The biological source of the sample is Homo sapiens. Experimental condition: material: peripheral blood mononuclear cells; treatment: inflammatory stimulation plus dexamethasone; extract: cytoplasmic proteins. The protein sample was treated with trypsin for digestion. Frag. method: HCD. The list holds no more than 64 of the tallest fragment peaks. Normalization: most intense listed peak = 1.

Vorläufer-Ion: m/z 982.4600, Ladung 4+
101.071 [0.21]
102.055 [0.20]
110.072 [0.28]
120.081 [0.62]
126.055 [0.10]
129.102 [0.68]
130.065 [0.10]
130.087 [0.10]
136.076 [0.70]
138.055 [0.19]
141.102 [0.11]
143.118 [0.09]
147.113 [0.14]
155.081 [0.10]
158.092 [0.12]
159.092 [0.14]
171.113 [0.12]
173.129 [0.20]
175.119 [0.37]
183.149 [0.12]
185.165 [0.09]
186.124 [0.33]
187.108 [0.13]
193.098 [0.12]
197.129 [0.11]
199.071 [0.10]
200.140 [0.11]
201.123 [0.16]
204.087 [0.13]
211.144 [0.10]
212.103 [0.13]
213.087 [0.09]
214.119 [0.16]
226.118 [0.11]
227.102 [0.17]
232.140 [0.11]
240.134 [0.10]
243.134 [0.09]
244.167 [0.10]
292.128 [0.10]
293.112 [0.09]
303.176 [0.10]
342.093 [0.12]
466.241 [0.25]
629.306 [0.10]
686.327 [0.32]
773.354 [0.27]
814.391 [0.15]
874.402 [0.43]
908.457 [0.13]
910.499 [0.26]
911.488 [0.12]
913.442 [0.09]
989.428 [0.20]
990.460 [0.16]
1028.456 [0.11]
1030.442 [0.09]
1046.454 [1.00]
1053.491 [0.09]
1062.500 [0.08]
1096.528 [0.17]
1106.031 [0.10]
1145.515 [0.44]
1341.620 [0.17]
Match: TPEELRAIKQVYEEEYGSSLEDDVVGDTSGYYQR picked at isotope +1
Reliability: 85%
Lower-ranked matches: something unlisted, 15%
Mods: none
Matched intensity: 53%
Bonds covered: 13 of 33
Organism: Homo sapiens
Neutral mass: 3925.811 Da (M+1 peak)
Fragment annotation:
101.071 [0.21] (imm. Q)
102.055 [0.20] (imm. E)
110.072 [0.28] (unassigned)
120.081 [0.62] (unassigned)
126.055 [0.10] (unassigned)
129.102 [0.68] (unassigned)
130.065 [0.10] (unassigned)
130.087 [0.10] (unassigned)
136.076 [0.70] (imm. Y)
138.055 [0.19] (unassigned)
141.102 [0.11] (unassigned)
143.118 [0.09] (unassigned)
147.113 [0.14] (unassigned)
155.081 [0.10] (unassigned)
158.092 [0.12] (y(1)-NH3)
159.092 [0.14] (unassigned)
171.113 [0.12] (a(2))
173.129 [0.20] (internal SL-CO)
175.119 [0.37] (y(1))
183.149 [0.12] (unassigned)
185.165 [0.09] (unassigned)
186.124 [0.33] (unassigned)
187.108 [0.13] (unassigned)
193.098 [0.12] (unassigned)
197.129 [0.11] (unassigned)
199.071 [0.10] (unassigned)
200.140 [0.11] (unassigned)
201.123 [0.16] (internal SL)
204.087 [0.13] (unassigned)
211.144 [0.10] (unassigned)
212.103 [0.13] (unassigned)
213.087 [0.09] (unassigned)
214.119 [0.16] (unassigned)
226.118 [0.11] (unassigned)
227.102 [0.17] (internal PE)
232.140 [0.11] (unassigned)
240.134 [0.10] (unassigned)
243.134 [0.09] (internal EL)
244.167 [0.10] (unassigned)
292.128 [0.10] (internal YQ)
293.112 [0.09] (internal YE)
303.176 [0.10] (y(2))
342.093 [0.12] (unassigned)
466.241 [0.25] (y(3))
629.306 [0.10] (y(4))
686.327 [0.32] (y(5))
773.354 [0.27] (y(6))
814.391 [0.15] (unassigned)
874.402 [0.43] (y(7))
908.457 [0.13] (b(15)++)
910.499 [0.26] (b(8))
911.488 [0.12] (unassigned)
913.442 [0.09] (unassigned)
989.428 [0.20] (y(8))
990.460 [0.16] (unassigned)
1028.456 [0.11] (y(9)-H2O)
1030.442 [0.09] (unassigned)
1046.454 [1.00] (y(9))
1053.491 [0.09] (b(18)-NH3++)
1062.500 [0.08] (unassigned)
1096.528 [0.17] (b(19)-H2O++)
1106.031 [0.10] (unassigned)
1145.515 [0.44] (y(10))
1341.620 [0.17] (b(23)++)